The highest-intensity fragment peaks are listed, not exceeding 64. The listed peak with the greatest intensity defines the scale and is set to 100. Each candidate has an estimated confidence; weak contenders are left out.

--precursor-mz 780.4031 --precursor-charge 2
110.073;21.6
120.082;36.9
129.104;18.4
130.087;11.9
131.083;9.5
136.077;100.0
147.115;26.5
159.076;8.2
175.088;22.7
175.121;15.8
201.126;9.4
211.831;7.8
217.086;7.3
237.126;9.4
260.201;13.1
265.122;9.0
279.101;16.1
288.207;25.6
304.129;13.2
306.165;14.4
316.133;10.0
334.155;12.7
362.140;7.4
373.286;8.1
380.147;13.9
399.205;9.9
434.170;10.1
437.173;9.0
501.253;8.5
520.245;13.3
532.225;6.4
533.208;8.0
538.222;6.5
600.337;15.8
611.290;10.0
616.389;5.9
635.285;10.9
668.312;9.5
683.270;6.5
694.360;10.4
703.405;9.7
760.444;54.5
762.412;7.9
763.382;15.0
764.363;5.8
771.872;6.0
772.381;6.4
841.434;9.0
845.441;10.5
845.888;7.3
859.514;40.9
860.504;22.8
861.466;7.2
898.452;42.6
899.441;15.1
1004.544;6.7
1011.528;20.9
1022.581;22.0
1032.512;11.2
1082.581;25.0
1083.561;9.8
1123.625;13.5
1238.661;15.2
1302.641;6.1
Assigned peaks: 147.12 -> y1 +K; 260.20 -> y2 +I; 373.29 -> y3 +L; 616.39 -> y5 +GW; 760.44 -> y7 +GS; 859.51 -> y8 +V; 1022.58 -> y9 +Y; 1123.63 -> y10 +T; 1238.66 -> y11 +D; 159.08 -> b2 +GT; 437.17 -> b4 +YD; 538.22 -> b5 +T; 129.10 -> y1-H2O; 130.09 -> y1-NH3; 304.13 -> b3-H2O; 683.27 -> b6-H2O; 131.08 -> a2; 362.14 -> int. TYD-H2O; 380.15 -> int. TYD; 136.08 -> imm Y
Proposed sequence: GTYDTYVGSGWLIK
Confidence in the match: confident, 99%
Runners-up: none in contention
PTMs: none
Formula: C73H106N16O22
Calculated monoisotopic mass: 1558.7668 Da
Precursor error: +15.9 ppm
Intensity explained: 41%
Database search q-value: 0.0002
Protein: Peptidyl-prolyl cis-trans isomerase FKBP10 (FKBP10, Q96AY3)
Observed mass: 1558.792 Da
Termini: one end was not made by the enzyme
Order not shown by the fragments: G1-T2, G8-S9, G10-W11

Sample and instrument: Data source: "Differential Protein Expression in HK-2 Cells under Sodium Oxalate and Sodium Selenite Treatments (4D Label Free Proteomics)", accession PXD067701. Sample: Homo sapiens. Experimental condition: strain: HK-2; material: cells. The proteins were cleaved with trypsin. The peptide ions were fragmented by HCD; the mass spectrometer was Q Exactive.